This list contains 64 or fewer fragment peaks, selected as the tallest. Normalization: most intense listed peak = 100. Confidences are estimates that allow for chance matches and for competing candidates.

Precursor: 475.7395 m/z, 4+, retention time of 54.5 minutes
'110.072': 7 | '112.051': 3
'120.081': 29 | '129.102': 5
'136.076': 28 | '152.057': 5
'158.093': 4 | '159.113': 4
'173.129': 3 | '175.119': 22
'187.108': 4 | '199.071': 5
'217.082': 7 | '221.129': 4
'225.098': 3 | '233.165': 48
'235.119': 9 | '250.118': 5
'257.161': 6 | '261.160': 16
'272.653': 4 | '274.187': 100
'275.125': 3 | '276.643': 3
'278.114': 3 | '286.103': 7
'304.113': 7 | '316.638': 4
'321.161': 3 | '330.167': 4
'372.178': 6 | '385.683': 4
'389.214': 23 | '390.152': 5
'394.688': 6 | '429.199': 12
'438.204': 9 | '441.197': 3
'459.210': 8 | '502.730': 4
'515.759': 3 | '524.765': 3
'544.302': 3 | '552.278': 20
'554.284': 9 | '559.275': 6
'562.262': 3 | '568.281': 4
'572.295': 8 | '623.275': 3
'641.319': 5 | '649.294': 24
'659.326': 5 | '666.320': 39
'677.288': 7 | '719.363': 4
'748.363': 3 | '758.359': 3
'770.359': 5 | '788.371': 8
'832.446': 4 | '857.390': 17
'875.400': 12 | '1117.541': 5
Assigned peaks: 175.119: y1 +R | 274.187: y2 +V | 389.214: y3 +D | 552.278: y4 +Y | 276.643: y4++ | 666.320: y5 +N | 261.160: b2 +IF | 719.363: b6 | 832.446: b7 +I | 524.765: b9++ +SE | 568.281: b10++ +S | 158.093: y1-NH3 | 257.161: y2-NH3 | 649.294: y5-NH3 | 748.363: y6-NH3 | 515.759: b9-H2O++ | 1117.541: b10-H2O | 559.275: b10-H2O++ | 233.165: a2 | 159.113: SV-CO internal | 187.108: SV internal | 199.071: SE-H2O internal | 217.082: SE internal | 225.098: HS internal | 235.119: PH internal | 250.118: NY-CO internal | 275.125: HH internal | 278.114: NY internal | 286.103: SES-H2O internal | 304.113: SES internal | 330.167: ISE internal | 372.178: PHH internal | 459.210: PHHS internal | 572.295: PHHSI internal | 659.326: PHHSIS internal | 110.072: imm H | 120.081: imm F | 136.076: imm Y
Best candidate: IFPHHSISESVNYDVR
Chance of being right: 0.99
Mods: none
Chemical formula: C85H126N24O26
Calculated mass: 1898.9275 Da
Precursor mass error: +0.7 ppm
Matched intensity: 76%
Bonds covered: 10 of 15
Taxon: Mus musculus
Measured neutral mass: 1898.929 Da
Order not fixed by the main ion series: I1-F2, P3-S6, S8-E9

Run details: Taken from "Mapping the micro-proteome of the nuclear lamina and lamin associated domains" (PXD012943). The material is from Mus musculus. Enzymatic digestion was performed using trypsin. Instrument: LTQ Orbitrap, HCD.